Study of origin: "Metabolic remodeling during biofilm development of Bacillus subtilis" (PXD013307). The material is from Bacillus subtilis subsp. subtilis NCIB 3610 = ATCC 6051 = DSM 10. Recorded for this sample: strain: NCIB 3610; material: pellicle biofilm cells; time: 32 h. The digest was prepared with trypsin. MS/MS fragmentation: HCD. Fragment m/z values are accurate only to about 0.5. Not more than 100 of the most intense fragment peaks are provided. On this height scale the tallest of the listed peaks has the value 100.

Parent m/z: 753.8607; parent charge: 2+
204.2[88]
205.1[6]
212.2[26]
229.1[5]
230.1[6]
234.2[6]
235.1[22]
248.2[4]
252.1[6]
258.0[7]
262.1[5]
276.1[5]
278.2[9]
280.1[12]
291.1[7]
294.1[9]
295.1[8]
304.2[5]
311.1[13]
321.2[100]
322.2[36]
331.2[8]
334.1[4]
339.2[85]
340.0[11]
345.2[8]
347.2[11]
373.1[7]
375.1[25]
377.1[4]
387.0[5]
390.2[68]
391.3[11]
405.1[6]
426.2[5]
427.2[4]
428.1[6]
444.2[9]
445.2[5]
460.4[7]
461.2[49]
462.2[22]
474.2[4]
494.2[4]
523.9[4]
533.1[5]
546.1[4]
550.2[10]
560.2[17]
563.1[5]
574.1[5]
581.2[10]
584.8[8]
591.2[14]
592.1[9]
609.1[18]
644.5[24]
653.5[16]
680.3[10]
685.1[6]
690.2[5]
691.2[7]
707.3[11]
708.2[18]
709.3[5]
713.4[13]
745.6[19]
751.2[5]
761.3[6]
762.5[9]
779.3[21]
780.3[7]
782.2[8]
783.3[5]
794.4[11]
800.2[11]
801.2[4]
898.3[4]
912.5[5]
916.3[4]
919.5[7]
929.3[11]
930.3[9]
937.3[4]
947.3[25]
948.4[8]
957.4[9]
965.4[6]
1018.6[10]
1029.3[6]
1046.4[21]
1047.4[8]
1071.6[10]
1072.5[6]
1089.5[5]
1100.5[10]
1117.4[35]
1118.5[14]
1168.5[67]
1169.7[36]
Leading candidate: SNHPNYSFVAWGK
Reliability: very strong
Runners-up: n/a
Mods: none; Chemical formula: C70H95N19O19; Precursor mass error: +1.1 ppm; Explained intensity: 58%; Backbone bonds with an ion: 10 of 12; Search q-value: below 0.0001; Source protein: SPbeta prophage-derived aminoglycoside N(3')-acetyltransferase-like protein YokD (yokD, O32003); Protein positions: 127-139; Neutral mass: 1505.707 Da; Stretches of unproven order: S1-N2, G12-K13
Fragment assignments:
b3-18	321.2
y2	204.2
b3	339.2
y3	390.2
y10	1168.5
y4	461.2
y10 13C	1169.7
b10	1117.4
b8	947.3
b9	1046.4
y5	560.2
y11^2	653.5
b10 13C	1118.5
b6	713.4
a3	311.1
y7	794.4
b8-18	929.3
y3 13C	391.3
y6	707.3
b7	800.2
y9	1071.6
b10-17	1100.5
b5	550.2
y8	957.4
y4-17	444.2
b8 13C	948.4
y10^2	584.8
b7-18	782.2
b9 13C	1047.4
y3-17	373.1
y9 13C	1072.5
a10	1089.5
b5-17	533.1
b7 13C	801.2